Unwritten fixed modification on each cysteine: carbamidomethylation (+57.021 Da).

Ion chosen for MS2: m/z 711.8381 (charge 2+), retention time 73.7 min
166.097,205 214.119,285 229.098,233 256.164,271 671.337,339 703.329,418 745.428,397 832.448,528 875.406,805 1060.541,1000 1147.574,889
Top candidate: QM[+15.9949]SPMSAEATVVR, probability 0.90
Formula: C57H99N17O21S2; Precursor mass error: -1.9 ppm; Matched intensity: 60%; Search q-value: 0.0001; Measured neutral mass: 1421.662 Da
Interpreted peaks:
703.329  precursor-NH3^2+
745.428  y7
832.448  y8
1060.541  y10
1147.574  y11

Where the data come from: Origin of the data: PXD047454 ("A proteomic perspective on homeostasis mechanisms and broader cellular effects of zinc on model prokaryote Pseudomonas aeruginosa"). The origin of the sample is Pseudomonas aeruginosa PAO1. Proteomic study of how zinc availability affects Pseudomonas aeruginosa, comparing cultures grown in M9 minimal medium with or without 14.2 µM added Zn2+. Strain MPAO1 and a cntM knockout unable to make the zinc-complexing metabolite pseudopaline were used, with biological triplicates analysed by both DDA and DIA. Recorded for this sample: material: cells; medium: M9 minimal medium; time: 16 h (mid-log phase). Protease used: trypsin. The instrument used was Q Exactive.